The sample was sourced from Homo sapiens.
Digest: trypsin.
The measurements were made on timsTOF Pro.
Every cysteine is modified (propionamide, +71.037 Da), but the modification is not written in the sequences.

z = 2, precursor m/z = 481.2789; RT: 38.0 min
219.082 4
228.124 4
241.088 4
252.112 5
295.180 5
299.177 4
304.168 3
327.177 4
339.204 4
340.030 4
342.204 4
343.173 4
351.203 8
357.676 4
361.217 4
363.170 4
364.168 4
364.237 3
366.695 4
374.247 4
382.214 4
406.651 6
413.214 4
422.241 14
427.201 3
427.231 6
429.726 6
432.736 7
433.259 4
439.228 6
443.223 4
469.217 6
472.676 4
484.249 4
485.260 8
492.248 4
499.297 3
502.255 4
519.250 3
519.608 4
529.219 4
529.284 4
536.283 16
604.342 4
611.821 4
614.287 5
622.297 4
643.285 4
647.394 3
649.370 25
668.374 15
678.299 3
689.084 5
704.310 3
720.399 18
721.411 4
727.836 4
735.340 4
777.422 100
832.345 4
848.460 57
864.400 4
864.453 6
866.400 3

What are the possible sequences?
LAGALNAGFK
Certainty: secure
Could also be: none

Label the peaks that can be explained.
ion	m/z
b4-H2O	295.180
y3	351.203
y4	422.241
y5-NH3	519.250
y5	536.283
y6	649.370
b8	668.374
y7	720.399
y8	777.422
y9	848.460